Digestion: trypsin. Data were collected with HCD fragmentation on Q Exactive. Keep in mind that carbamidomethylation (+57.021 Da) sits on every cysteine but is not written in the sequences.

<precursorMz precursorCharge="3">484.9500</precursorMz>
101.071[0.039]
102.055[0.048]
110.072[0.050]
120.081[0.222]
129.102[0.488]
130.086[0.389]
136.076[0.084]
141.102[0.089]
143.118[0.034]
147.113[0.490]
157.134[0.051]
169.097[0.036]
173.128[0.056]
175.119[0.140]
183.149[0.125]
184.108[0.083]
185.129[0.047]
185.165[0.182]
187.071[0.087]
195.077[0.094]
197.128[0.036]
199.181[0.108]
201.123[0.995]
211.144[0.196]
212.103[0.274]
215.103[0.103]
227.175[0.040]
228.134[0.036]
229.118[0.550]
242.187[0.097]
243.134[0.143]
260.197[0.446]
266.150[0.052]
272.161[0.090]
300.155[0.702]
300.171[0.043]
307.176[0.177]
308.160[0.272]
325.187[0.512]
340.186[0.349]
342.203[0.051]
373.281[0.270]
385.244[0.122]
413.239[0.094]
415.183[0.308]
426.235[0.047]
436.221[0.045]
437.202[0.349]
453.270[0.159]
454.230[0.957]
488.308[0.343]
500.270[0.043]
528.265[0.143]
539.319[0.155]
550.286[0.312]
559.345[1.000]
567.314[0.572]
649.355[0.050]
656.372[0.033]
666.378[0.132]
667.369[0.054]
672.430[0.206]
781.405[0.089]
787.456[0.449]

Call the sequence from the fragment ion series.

Precursor m/z 484.9500, charge 3+, neutral mass 1451.828 Da.

y ions in order from the C-terminus, measured from water plus a proton (19.018):
y1 147.113: +128.095 = K
y2 260.197: +113.084 = L/I
y3 373.281: +113.084 = L/I
y4 488.308: +115.027 = D
y5 559.345: +71.037 = A
y6 672.430: +113.085 = L/I
y7 787.456: +115.026 = D
How far from the last y ion to MH+? 665.38 = a gap, not read here

The b-ion series, read from the N-terminus, with a start of 1.007 (one proton):
b2 212.103: +211.096 = a gap that could be N + P
b3 325.187: +113.084 = L/I
b4 454.230: +129.043 = E
b5 567.314: +113.084 = L/I
b6 666.378: +99.064 = V
b7 781.405: +115.027 = D

That gives [211.096 Da]LELVDLADLLK; these steps do not settle the rest. L stands for leucine or isoleucine, which have the same mass.

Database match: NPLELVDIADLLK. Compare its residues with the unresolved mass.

- NP: calculated 211.096, observed 211.096
Its calculated mass is 1451.824 Da, and the precursor gives 1451.828.

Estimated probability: 0.99
Labelled peaks: y5 at 559.345; DI-28 internal at 201.123; b4 at 454.230; DIA internal at 300.155; b5 at 567.314; DI internal at 229.118; b3 at 325.187; y1 at 147.113; y1-18 at 129.102; y7 at 787.456; y2 at 260.197; y1-17 at 130.086; b4-17 at 437.202; PLE internal at 340.186; y4 at 488.308; b5-17 at 550.286; DIAD internal at 415.183; b2 at 212.103; b3-17 at 308.160; y3 at 373.281; y6 at 672.430; PL internal at 211.144; b3-18 at 307.176; PLEL internal at 453.270; a5 at 539.319; LE internal at 243.134; b6 at 666.378; PL-28 internal at 183.149; LL-28 internal at 199.181; VD internal at 215.103; y2-18 at 242.187; IADL internal at 413.239; b2-17 at 195.077; b7 at 781.405; AD internal at 187.071; a2 at 184.108; PLELVD internal at 667.369; ELV internal at 342.203; IA-28 internal at 157.134; b6-17 at 649.355; E immonium at 102.055; a4 at 426.235; IA internal at 185.129; b4-18 at 436.221; LL internal at 227.175